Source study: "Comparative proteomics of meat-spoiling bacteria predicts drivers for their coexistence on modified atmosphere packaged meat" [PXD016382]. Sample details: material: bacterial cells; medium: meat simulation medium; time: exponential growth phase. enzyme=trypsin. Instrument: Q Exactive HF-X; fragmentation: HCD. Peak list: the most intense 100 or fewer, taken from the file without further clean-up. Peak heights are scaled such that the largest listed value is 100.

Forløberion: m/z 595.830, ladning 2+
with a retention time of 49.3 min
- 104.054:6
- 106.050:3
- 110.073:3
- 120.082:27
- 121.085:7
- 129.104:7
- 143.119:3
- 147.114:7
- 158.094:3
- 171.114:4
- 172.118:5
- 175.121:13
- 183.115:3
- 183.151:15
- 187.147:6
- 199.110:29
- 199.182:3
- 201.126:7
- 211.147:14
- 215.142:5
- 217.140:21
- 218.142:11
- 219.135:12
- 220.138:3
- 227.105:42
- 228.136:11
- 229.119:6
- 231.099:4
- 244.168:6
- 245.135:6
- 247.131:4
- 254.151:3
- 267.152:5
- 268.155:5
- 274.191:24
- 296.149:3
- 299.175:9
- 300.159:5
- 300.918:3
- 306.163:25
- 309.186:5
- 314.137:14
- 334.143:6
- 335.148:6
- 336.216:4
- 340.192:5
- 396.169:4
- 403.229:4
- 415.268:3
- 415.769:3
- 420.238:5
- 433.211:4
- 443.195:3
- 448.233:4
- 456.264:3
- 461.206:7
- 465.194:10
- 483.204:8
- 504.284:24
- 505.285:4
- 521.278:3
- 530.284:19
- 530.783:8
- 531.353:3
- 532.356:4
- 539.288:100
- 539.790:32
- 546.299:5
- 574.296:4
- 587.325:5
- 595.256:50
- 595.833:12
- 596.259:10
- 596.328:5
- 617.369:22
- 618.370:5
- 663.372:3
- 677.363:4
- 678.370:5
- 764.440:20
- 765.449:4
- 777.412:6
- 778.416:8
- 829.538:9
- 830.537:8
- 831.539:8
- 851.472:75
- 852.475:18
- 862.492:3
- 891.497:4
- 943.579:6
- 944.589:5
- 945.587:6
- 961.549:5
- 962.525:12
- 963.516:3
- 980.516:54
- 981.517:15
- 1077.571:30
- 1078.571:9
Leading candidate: IPESFITEVR, probability 0.99
PTMs: none; Formula: C54H87N13O17; Explained intensity: 62%
Peak labels: 539.288 (y9^2); 851.472 (y7); 980.516 (y8); 227.105 (int PE); 539.790 (y9^2+i); 1077.571 (y9); 199.110 (int PE-28); 120.082 (immonium F); 274.191 (y2); 504.284 (y4); 617.369 (y5); 764.440 (y6); 530.284 (y9-18^2); 852.475 (y7+i); 981.517 (y8+i); 183.151 (a2); 314.137 (int PES); 211.147 (b2); 175.121 (y1); 595.833 (precursor^2); 1078.571 (y9+i); 530.783 (y9-18^2+i); 461.206 (int PESF); 121.085 (immonium F+i); 187.147 (int IT-28); 618.370 (y5+i); 546.299 (a5); 340.192 (b3); 309.186 (y5^2); 587.325 (precursor-17^2); 215.142 (int IT); 765.449 (y6+i); 574.296 (b5); 505.285 (y4+i); 231.099 (int TE); 158.094 (y1-17)